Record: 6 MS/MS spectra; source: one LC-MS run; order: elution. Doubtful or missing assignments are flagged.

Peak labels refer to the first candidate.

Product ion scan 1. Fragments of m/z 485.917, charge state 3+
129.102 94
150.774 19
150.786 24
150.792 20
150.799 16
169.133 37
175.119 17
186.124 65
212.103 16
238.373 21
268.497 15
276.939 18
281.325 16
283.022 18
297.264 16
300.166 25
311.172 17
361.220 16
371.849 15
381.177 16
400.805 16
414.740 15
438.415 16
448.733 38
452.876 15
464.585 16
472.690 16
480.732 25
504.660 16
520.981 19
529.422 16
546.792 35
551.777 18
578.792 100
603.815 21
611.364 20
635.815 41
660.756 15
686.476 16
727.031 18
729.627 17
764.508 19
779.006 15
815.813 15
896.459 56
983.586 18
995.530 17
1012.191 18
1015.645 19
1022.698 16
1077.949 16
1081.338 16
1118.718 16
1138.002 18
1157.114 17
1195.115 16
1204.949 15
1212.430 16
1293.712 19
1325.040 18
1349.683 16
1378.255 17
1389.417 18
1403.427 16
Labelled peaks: 578.79 = y10^2; 186.12 = b2; 896.46 = y8-CH4SO; 635.82 = y11^2; 448.73 = y8-CH4SO^2; 546.79 = y10-CH4SO^2; 300.17 = b3; 480.73 = y8^2; 603.82 = y11-CH4SO^2; 611.36 = y5; 175.12 = y1; 311.17 = NPV internal; 995.53 = y9-CH4SO; 361.22 = y3; 464.59 = precursor-CH4SO^3
Likeliest peptide: GKNPVSM[Oxidation]DHLSVR
Certainty: 0.99
Mods: oxidation on M7 | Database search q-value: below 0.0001 | Protein's organism: Chlamydomonas reinhardtii

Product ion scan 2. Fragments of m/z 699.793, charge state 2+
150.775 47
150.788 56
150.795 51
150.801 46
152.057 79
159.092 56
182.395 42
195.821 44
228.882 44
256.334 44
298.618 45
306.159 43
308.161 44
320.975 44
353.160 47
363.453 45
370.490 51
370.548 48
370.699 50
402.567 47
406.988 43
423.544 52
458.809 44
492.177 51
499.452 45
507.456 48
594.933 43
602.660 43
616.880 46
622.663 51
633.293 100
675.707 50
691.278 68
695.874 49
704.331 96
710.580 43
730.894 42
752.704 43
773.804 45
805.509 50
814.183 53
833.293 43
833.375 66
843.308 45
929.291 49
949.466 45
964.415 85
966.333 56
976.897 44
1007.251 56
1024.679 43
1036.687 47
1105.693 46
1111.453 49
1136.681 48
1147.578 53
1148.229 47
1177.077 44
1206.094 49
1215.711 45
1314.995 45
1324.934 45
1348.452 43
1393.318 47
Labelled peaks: 633.29 = y6; 704.33 = y7; 964.42 = y9; 691.28 = precursor-NH3^2; 833.38 = y8; 159.09 = imm(W); 1111.45 = y10
Likeliest peptide: WTM[Oxidation]MEAGESGQR
Certainty: 0.90
Mods: oxidation on M3 | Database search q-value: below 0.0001 | Protein's organism: Chlamydomonas reinhardtii

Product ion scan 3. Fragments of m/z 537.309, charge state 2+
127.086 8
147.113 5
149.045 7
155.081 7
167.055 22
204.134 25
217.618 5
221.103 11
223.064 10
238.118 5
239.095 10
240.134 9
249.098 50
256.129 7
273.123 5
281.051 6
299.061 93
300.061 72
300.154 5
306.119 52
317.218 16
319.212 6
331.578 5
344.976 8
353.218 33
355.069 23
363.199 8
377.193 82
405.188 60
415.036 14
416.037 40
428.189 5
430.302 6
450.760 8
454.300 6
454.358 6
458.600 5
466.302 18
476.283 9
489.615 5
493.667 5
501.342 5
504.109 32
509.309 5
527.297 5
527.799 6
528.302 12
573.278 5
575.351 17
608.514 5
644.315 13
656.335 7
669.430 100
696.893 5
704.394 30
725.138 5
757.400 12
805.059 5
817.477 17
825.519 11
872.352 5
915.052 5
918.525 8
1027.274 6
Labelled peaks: 669.43 = y7; 377.19 = a4; 405.19 = b4; 306.12 = b3; 249.10 = b2; 353.22 = PAAL internal; 204.13 = y2; 466.30 = PAALI internal; 317.22 = y3; 644.32 = b7; 528.30 = precursor-H2O^2; 757.40 = b8; 825.52 = y9; 221.10 = a2; 240.13 = PAA internal; 430.30 = y4; 147.11 = y1; 501.34 = y5; 573.28 = b6
Likeliest peptide: [Gln->pyro-Glu]-QHGVPAALIGK
Certainty: 0.99
Mods: cyclisation to pyroglutamate on the N-terminus | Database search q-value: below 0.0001 | Protein's organism: Chlamydomonas reinhardtii
Probable co-eluting peptide: GPTLEVITSR/2 at m/z 536.80, with 155.08 = b2; 256.13 = b3; 363.20 = y3; 476.28 = y4; 575.35 = y5; 704.39 = y6; 817.48 = y7; 918.53 = y8

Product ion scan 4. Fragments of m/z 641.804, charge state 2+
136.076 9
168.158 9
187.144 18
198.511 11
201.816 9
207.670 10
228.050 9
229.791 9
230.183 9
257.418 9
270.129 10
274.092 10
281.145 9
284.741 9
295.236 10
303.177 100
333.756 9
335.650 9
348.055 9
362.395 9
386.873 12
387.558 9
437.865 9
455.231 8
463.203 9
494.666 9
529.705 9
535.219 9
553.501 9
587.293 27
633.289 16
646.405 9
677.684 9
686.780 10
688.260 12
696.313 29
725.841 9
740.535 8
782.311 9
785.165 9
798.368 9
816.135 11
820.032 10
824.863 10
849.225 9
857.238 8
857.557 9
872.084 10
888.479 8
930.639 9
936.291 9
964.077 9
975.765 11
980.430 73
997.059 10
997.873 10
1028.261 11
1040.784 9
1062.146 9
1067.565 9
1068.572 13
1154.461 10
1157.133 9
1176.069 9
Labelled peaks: 303.18 = y2; 980.43 = b8; 696.31 = y5; 587.29 = b5; 633.29 = precursor-NH3^2; 455.23 = b4-NH3
Likeliest peptide: RAPFDMFDQR
Certainty: 0.60

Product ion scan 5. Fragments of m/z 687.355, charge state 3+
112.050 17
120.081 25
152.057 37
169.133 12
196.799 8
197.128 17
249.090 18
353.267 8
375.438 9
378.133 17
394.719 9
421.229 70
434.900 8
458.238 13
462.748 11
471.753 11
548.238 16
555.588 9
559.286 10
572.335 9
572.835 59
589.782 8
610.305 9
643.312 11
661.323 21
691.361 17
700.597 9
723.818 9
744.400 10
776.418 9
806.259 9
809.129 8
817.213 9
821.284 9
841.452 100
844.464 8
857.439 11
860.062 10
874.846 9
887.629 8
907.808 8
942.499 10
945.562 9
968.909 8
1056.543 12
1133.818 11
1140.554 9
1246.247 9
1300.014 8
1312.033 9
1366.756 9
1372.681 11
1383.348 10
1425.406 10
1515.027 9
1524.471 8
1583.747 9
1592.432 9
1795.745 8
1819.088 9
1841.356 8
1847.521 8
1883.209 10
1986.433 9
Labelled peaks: 841.45 = y9; 421.23 = y9^2; 120.08 = imm(F); 661.32 = b6; 249.09 = b2; 691.36 = y14-H2O^2; 197.13 = PV internal; 378.13 = b3; 548.24 = b5; 458.24 = PVFN internal; 169.13 = PV-CO internal; 1056.54 = y11; 471.75 = y10^2; 643.31 = b6-H2O; 857.44 = b8; 462.75 = y10-H2O^2; 942.50 = y10; 744.40 = y8; 559.29 = PVFNT internal; 776.42 = y16-H2O^2
Likeliest peptide: M[Oxidation]TELGIPVFNTPGANANAVK
Certainty: 0.90
Mods: oxidation on M1 | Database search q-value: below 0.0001

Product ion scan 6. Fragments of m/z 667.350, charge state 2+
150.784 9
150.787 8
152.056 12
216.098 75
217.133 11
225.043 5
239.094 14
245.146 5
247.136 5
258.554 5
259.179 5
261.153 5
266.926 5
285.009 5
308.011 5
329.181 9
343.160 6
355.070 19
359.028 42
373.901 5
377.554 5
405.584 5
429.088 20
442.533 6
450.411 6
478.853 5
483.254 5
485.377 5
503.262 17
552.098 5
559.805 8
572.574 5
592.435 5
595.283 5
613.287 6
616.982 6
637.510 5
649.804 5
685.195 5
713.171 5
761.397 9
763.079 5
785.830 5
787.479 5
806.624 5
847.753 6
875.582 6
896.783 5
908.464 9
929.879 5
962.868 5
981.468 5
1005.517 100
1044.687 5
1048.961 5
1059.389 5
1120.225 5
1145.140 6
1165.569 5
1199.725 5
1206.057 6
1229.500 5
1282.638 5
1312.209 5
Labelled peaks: 1005.52 = y8; 216.10 = b2; 503.26 = y8^2; 329.18 = b3; 761.40 = y6; 908.46 = y7; 559.81 = y9^2; 343.16 = ENV internal
Likeliest peptide: TNIPFLENVMR
Certainty: 0.90
Mods: none | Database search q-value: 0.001 | Protein's organism: Chlamydomonas reinhardtii

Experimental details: The sample was prepared from Chlamydomonas reinhardtii. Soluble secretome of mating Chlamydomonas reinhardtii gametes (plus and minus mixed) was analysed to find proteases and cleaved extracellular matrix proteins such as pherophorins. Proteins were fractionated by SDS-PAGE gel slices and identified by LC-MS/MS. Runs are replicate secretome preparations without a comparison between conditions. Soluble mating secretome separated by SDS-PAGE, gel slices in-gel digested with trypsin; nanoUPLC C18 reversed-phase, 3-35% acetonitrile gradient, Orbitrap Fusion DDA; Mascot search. Recorded for this sample: material: soluble secretome of mating gametes; extract: SDS-PAGE gel slice, tryptic digest. Digestion enzyme: trypsin. The spectra were recorded on Orbitrap Fusion.